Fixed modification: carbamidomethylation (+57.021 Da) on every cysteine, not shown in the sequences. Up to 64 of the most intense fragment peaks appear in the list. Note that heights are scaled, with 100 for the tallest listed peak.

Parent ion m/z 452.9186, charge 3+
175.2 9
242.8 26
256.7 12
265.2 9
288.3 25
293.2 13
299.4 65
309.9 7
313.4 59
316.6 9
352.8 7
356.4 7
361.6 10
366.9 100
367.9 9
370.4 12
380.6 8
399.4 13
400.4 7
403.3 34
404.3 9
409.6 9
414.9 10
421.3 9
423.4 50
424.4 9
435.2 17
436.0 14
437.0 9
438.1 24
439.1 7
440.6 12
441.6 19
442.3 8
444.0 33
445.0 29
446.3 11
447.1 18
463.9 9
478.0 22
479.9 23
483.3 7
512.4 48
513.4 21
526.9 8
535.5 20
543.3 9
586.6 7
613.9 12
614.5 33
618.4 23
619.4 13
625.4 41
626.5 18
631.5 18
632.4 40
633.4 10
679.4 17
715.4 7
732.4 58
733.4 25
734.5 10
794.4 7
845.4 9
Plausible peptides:
1. KKEVCSLAFFK, 85%
Mods: only the fixed ones; Molecular formula: C63H101N15O16S; Explained intensity: 36%; Bond coverage: 2 of 10; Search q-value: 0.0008; Neutral mass: 1355.734 Da
Fragment annotation:
  313.4 y5++
  366.9 b6++
  423.4 b7++
  447.1 prec-H2O+++
  512.4 y4
  513.4 y4 isotope
  625.4 y5
  626.5 y5 isotope
  715.4 b6-NH3
  732.4 b6
  733.4 b6 isotope
  845.4 b7

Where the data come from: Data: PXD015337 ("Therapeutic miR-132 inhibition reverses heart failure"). The sample was taken from Rattus norvegicus. Enzyme: trypsin. Instrument | Orbitrap Fusion Lumos. Fragment masses are of low resolution, good to about 0.5 m/z.